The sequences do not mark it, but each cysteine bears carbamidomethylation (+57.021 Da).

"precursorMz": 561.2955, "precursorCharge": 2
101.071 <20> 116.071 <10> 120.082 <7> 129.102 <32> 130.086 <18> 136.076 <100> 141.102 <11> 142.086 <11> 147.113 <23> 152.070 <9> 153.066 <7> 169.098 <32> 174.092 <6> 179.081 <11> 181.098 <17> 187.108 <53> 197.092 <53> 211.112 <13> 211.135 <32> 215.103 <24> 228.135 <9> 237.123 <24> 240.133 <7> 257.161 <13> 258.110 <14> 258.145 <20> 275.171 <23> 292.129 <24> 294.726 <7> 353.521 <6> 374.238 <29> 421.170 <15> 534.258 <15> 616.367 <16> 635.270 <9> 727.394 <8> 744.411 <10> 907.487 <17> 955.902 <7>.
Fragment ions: 101.071 imm Q, 129.102 y1-H2O, 130.086 y1-NH3, 136.076 imm Y, 147.113 y1, 187.108 a2, 197.092 b2-H2O, 215.103 b2, 228.135 internal VQ, 257.161 y2-H2O, 258.110 internal QE, 258.145 y2-NH3, 275.171 y2, 292.129 internal YQ, 374.238 y3, 421.170 internal YQE, 534.258 internal YQEI, 616.367 y5, 635.270 b5, 727.394 y6-NH3, 907.487 y7
Best candidate: [Acetyl]-ATYQEIVQK [99%]
PTMs: acetylation on the N-terminus | Calculated mass: 1120.5764 Da | Error: +0.0 ppm | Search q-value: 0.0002 | Taxon: Cupriavidus necator | Precursor neutral mass: 1120.576 Da | Order not shown by the fragments: A1-T2, Y3-Q4

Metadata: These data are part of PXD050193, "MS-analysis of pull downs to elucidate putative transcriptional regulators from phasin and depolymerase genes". Organism of origin: Cupriavidus necator H16. The sample: strain: Re2058/pCB113 (derived from H16); material: promoter pull-down eluate from crude protein extract; medium: mineral salts medium with canola oil and urea; treatment: promoter DNA pull-down. Enzymatic digestion was performed using trypsin. Data were collected on Q Exactive HF. Peaks come from MaxQuant's processed lists, in which most multiply charged fragments are given as 1+.